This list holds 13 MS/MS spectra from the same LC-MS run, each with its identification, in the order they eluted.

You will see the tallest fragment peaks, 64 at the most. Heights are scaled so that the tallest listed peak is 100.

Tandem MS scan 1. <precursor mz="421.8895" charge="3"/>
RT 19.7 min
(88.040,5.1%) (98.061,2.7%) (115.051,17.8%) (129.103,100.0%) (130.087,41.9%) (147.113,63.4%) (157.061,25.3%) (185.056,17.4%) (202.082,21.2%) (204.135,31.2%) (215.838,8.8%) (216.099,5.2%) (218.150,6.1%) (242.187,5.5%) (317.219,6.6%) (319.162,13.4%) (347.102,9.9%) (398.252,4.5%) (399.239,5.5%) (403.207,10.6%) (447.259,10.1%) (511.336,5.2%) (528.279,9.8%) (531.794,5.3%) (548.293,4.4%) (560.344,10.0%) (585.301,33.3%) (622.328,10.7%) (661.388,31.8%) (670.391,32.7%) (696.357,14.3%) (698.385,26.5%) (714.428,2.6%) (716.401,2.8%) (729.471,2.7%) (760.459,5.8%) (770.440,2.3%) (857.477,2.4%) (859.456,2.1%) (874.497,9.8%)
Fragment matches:
y1: 147.113
y2: 204.135
y3: 319.162
y4: 447.259
y5: 560.344
y6: 661.388
y7: 760.459
y8: 874.497
y10^2+: 531.794
b2: 202.082
y1-H2O: 129.103
y1-NH3: 130.087
y8-NH3: 857.477
b2-NH3: 185.056
int. TN: 216.099
int. LK: 242.187
imm. D: 88.040
Suggested sequence: SNSTNVTLKDGK, probability 0.99
Explained intensity: 61%
Taxon: Plasmodium falciparum

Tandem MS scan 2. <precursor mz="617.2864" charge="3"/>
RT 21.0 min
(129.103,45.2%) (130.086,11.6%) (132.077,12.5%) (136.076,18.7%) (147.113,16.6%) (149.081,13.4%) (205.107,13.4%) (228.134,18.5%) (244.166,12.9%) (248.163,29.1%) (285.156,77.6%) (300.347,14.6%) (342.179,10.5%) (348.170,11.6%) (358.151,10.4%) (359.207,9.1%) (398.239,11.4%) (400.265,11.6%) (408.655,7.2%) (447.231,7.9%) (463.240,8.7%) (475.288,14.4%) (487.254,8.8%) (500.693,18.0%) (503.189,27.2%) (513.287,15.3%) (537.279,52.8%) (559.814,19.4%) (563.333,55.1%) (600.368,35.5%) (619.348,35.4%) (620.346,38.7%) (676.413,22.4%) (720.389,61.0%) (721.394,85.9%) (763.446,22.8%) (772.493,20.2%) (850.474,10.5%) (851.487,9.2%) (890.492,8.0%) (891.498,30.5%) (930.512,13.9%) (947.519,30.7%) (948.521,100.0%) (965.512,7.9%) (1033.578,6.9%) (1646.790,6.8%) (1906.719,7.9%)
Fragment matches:
y1: 147.113
y2: 244.166
y3: 400.265
y4: 563.333
y5: 676.413
y6: 763.446
y7: 850.474
y8: 965.512
b3: 358.151
b9^2+: 500.693
y1-H2O: 129.103
y1-NH3: 130.086
imm. Y: 136.076
Suggested sequence: YGHHSTSDDSSLYRPK, probability 0.99
Explained intensity: 23%
Taxon: Plasmodium falciparum

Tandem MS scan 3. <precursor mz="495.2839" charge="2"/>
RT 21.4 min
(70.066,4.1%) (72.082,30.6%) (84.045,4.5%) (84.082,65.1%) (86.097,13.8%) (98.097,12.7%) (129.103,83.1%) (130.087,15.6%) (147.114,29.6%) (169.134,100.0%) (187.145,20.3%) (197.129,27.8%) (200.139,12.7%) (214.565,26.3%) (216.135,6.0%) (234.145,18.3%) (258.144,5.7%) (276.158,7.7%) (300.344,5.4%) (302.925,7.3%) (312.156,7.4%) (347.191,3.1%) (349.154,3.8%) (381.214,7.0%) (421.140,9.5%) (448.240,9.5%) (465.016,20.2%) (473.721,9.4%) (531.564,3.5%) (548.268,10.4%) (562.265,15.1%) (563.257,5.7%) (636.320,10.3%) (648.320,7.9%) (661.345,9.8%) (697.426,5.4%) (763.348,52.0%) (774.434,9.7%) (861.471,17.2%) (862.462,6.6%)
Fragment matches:
y1: 147.114
y2: 276.158
y3: 347.191
y5: 548.268
y6: 661.345
y7: 774.434
y8: 861.471
b2: 216.135
y1-H2O: 129.103
y1-NH3: 130.087
y2-H2O: 258.144
imm. E-H2O: 84.045
imm. K-NH3: 84.082
imm. L/I: 86.097
Suggested sequence: KSLLSNAEK, probability 0.99
Explained intensity: 39%
Taxon: Plasmodium falciparum

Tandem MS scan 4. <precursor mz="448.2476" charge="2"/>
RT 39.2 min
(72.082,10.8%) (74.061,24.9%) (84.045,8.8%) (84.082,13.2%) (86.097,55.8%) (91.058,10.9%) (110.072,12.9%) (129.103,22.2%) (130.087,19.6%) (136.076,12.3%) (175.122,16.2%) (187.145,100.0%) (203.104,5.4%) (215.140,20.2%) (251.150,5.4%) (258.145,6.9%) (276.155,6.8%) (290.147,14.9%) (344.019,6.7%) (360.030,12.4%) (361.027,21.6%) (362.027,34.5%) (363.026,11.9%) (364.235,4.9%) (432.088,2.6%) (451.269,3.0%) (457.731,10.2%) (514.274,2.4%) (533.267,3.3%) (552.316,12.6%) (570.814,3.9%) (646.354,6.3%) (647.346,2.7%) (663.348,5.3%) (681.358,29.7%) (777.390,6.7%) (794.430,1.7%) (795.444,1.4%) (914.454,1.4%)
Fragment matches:
y1: 175.122
y3: 451.269
y4: 552.316
y5: 681.358
b2: 215.140
y5-H2O: 663.348
a1: 74.061
a2: 187.145
imm. E-H2O: 84.045
imm. L/I: 86.097
imm. Y: 136.076
Suggested sequence: TLETYIR, probability 0.99
Explained intensity: 52%
Taxon: Plasmodium falciparum

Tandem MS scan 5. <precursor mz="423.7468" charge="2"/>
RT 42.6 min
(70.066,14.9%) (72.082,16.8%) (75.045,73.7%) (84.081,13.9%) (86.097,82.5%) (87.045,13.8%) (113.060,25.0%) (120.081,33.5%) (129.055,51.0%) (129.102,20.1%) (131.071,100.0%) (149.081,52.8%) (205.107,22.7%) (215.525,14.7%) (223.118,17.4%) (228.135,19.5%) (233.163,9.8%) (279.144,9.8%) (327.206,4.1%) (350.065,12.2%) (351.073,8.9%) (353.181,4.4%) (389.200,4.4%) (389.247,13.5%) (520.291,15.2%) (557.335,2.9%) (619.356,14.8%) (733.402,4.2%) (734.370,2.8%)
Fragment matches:
y3: 389.247
y4: 520.291
y5: 619.356
y6: 733.402
b2: 228.135
b3: 327.206
imm. V: 72.082
imm. L/I: 86.097
Suggested sequence: LNVMLTR, probability 0.98
Explained intensity: 25%
Taxon: Plasmodium falciparum

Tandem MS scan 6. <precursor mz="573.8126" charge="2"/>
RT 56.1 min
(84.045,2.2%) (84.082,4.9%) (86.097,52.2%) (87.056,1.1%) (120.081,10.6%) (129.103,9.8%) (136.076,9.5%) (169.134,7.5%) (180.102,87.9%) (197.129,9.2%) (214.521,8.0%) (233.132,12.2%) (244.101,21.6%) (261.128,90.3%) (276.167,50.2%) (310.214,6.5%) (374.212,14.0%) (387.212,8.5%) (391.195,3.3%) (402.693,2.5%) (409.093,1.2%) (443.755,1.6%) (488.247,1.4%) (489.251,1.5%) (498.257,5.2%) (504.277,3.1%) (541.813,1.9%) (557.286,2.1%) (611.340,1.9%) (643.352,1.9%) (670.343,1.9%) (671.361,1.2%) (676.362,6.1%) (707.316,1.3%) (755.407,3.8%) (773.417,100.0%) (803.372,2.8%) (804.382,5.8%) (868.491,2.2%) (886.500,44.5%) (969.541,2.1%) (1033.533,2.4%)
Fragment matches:
y2: 276.167
y3: 391.195
y4: 504.277
y6: 676.362
y7: 773.417
y7^2+: 387.212
y8: 886.500
y8^2+: 443.755
y9: 1033.533
b2: 261.128
b3: 374.212
b6: 643.352
y7-H2O: 755.407
y8-H2O: 868.491
y9-CH4SO: 969.541
b2-CH4SO: 197.129
b3-CH4SO: 310.214
a2: 233.132
parent-CH4SO^2+: 541.813
int. PTAID: 498.257
imm. L/I: 86.097
Suggested sequence: IM(ox)LPTAIDTR, probability 0.99
Explained intensity: 69%
Taxon: Plasmodium falciparum

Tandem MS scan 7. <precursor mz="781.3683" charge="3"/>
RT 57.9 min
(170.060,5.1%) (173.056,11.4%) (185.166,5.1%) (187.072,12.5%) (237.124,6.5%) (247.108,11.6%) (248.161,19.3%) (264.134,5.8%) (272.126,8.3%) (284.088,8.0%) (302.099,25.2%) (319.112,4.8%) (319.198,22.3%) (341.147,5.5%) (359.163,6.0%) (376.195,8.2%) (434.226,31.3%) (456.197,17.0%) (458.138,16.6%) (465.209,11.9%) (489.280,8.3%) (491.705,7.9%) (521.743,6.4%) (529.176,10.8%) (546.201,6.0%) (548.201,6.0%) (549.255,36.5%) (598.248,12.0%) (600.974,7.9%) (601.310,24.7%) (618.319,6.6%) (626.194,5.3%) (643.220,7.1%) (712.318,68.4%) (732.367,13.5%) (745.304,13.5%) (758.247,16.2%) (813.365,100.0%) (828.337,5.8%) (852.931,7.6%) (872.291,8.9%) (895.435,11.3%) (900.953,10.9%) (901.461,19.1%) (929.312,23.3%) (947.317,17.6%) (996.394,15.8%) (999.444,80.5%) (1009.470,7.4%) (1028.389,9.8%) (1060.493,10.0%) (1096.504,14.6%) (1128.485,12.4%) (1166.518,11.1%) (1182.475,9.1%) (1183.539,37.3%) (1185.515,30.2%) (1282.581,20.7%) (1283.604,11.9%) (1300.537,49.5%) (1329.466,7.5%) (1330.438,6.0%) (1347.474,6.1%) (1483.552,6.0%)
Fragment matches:
y3: 376.195
y4: 489.280
y5: 618.319
y6: 732.367
y7: 895.435
y8: 1009.470
y9: 1096.504
y10: 1183.539
b6: 598.248
b7: 745.304
b10: 1060.493
y3-NH3: 359.163
y10-NH3: 1166.518
b8-H2O: 828.337
b9-H2O^2+: 465.209
b10-H2O^2+: 521.743
Suggested sequence: HSMNAGFTTLVSSNYNEINSR, probability 0.99
Explained intensity: 18%
Taxon: Plasmodium falciparum

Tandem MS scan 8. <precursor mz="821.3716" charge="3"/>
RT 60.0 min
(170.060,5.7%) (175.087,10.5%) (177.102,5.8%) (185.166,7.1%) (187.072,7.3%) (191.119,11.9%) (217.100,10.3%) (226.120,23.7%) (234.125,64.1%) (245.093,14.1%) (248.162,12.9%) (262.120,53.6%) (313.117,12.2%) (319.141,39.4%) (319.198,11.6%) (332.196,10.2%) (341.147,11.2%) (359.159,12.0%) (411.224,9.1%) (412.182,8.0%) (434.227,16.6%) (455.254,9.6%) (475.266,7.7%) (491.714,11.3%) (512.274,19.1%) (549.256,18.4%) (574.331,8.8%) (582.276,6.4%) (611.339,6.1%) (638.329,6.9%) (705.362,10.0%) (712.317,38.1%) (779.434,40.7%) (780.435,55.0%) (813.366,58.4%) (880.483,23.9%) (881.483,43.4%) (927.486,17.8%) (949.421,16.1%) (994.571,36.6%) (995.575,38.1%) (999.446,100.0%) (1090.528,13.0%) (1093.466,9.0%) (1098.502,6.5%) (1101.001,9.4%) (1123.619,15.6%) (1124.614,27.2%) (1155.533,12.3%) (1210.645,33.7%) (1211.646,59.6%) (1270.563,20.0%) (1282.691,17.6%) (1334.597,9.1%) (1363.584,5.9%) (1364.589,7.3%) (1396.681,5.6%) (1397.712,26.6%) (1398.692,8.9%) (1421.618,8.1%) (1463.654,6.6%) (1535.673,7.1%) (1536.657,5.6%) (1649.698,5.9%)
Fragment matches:
y3: 332.196
y5: 574.331
y6: 705.362
y10: 1090.528
y12: 1334.597
y13: 1421.618
y14: 1535.673
y15: 1649.698
y17^2+: 949.421
y20^2+: 1101.001
b2: 262.120
b3: 319.141
b2-NH3: 245.093
a2: 234.125
Suggested sequence: NFGFVTFNNSEDAENAMNKANK, probability 0.99
Explained intensity: 22%

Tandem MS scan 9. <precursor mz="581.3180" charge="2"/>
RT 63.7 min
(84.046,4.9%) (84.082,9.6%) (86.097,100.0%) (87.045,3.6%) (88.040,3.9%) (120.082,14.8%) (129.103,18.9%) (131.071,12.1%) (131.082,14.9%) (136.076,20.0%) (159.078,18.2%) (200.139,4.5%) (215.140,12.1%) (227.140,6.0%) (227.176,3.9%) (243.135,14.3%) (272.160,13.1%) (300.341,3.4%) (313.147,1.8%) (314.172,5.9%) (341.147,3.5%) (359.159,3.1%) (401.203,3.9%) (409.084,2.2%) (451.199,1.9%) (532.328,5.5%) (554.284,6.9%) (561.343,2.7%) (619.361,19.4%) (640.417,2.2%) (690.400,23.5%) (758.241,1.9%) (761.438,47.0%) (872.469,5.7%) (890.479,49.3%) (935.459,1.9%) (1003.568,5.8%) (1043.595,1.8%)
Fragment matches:
y4: 532.328
y5: 619.361
y6: 690.400
y7: 761.438
y8: 890.479
y9: 1003.568
b2: 159.078
b3: 272.160
b4: 401.203
y8-H2O: 872.469
a2: 131.082
int. IE-CO: 215.140
int. IL: 227.176
int. IE: 243.135
int. AIE: 314.172
int. EAAS: 359.159
imm. E-H2O: 84.046
imm. L/I: 86.097
Suggested sequence: SAIEAASMILR, probability 0.99
Explained intensity: 74%
Taxon: Plasmodium falciparum

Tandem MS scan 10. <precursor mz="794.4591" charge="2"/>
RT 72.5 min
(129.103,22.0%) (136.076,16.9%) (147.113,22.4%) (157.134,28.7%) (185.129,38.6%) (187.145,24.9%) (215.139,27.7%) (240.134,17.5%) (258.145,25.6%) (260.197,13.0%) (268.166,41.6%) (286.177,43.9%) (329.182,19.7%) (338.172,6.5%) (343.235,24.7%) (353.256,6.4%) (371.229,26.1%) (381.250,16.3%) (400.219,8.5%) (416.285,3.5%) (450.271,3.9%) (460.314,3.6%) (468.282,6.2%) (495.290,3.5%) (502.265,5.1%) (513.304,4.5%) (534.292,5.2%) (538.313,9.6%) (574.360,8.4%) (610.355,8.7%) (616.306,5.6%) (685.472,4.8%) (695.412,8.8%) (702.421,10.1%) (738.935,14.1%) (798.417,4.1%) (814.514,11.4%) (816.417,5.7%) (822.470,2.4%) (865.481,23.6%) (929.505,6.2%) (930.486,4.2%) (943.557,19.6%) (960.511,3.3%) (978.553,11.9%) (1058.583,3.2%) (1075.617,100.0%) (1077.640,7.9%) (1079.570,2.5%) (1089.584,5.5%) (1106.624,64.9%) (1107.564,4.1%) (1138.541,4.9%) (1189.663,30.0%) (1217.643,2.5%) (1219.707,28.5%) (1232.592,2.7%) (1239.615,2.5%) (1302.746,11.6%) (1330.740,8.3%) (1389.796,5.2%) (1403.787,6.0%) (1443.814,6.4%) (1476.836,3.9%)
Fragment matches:
y1: 147.113
y2: 260.197
y4: 460.314
y5: 574.360
y6: 702.421
y7: 865.481
y9: 1075.617
y9^2+: 538.313
y10: 1189.663
y11: 1302.746
y12: 1403.787
b2: 185.129
b3: 286.177
b5: 513.304
b6: 610.355
y1-H2O: 129.103
y9-NH3: 1058.583
b3-H2O: 268.166
b4-H2O: 381.250
b5-H2O: 495.290
a2: 157.134
int. IT-CO: 187.145
int. IT: 215.139
int. TLN: 329.182
int. PLYQ: 502.265
imm. Y: 136.076
Suggested sequence: AITLNPLYQNSLIK, probability 0.99
Explained intensity: 58%
Taxon: Plasmodium falciparum

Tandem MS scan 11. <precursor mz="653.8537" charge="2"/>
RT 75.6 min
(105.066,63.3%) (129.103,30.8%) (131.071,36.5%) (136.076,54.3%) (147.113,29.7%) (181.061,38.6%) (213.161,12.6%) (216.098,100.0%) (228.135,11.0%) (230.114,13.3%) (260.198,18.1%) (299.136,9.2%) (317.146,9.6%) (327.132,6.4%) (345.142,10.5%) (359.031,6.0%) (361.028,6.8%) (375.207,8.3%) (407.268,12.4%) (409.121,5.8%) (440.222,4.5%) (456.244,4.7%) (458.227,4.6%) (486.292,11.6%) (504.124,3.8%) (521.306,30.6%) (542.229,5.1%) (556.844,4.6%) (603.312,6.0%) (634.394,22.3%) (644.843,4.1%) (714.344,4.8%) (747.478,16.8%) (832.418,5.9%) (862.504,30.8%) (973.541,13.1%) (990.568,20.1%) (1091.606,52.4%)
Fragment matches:
y1: 147.113
y2: 260.198
y3: 407.268
y4: 521.306
y5: 634.394
y6: 747.478
y7: 862.504
y8: 990.568
y9: 1091.606
b2: 216.098
b3: 317.146
y1-H2O: 129.103
y8-NH3: 973.541
b3-H2O: 299.136
int. LN: 228.135
int. QT: 230.114
int. TQD-H2O: 327.132
int. TQD: 345.142
int. DLLN: 456.244
int. TQDL: 458.227
Suggested sequence: SQTQDLLNFLK, probability 0.99
Explained intensity: 61%
Taxon: Plasmodium falciparum

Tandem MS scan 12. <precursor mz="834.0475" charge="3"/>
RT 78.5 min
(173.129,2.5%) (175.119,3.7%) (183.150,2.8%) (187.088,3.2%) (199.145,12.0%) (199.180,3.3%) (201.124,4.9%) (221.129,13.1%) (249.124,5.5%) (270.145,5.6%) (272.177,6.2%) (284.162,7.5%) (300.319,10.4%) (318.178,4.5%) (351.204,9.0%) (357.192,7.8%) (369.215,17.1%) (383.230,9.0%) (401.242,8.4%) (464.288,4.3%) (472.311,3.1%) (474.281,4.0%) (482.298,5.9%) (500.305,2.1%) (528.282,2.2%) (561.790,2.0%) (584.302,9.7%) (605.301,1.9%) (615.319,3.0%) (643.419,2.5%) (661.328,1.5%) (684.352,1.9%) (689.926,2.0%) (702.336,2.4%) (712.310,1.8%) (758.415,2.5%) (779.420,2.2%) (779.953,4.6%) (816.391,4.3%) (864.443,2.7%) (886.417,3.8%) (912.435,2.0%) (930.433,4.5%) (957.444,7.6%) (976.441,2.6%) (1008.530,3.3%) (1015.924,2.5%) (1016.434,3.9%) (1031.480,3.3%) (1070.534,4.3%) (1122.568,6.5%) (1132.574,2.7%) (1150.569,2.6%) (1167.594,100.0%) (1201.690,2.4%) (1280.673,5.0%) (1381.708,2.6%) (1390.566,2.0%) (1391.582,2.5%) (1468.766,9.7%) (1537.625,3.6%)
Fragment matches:
y3^2+: 221.129
y4: 528.282
y5: 615.319
y6: 702.336
y7: 816.391
y8: 930.433
y9: 1031.480
y12: 1390.566
y13: 1537.625
y17^2+: 1015.924
b3: 357.192
y8-H2O: 912.435
y17^2+ isotope: 1016.434
Suggested sequence: GLWLSYDKFDDETNNSSSFFK, probability 0.90
Explained intensity: 14%
Taxon: Plasmodium falciparum

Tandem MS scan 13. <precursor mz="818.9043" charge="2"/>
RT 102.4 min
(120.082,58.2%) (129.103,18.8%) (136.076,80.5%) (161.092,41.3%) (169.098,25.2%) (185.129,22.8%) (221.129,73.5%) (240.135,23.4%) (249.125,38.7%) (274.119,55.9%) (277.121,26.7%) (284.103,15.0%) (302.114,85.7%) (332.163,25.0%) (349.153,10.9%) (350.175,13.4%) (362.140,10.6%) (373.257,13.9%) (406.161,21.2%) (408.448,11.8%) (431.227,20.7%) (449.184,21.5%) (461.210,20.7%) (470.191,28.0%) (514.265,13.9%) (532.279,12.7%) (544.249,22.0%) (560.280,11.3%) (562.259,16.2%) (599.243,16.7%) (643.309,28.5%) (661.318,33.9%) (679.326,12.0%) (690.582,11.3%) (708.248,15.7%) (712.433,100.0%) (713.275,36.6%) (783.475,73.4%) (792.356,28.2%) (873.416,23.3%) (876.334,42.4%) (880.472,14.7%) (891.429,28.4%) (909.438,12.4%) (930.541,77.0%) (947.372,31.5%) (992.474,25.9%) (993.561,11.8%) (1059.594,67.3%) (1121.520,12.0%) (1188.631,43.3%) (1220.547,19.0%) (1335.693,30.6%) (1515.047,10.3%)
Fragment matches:
y3: 373.257
y6: 712.433
y7: 783.475
y8: 930.541
y9: 1059.594
y10: 1188.631
y11: 1335.693
b2: 302.114
b3: 449.184
b2-H2O: 284.103
a2: 274.119
int. FEE: 406.161
imm. F: 120.082
Suggested sequence: DWFEEFAPIEVVR, probability 0.99
Explained intensity: 40%
Taxon: Plasmodium falciparum

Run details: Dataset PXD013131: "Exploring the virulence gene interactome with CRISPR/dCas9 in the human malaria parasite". This sample is of Plasmodium falciparum 3D7 origin. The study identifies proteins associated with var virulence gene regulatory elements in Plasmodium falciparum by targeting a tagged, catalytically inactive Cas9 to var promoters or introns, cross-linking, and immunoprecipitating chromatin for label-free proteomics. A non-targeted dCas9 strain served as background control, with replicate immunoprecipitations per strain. Sample conditions: strain: 3D7. The digesting enzyme was trypsin. The measurements used Q Exactive HF-X as the mass spectrometer and HCD for fragmentation.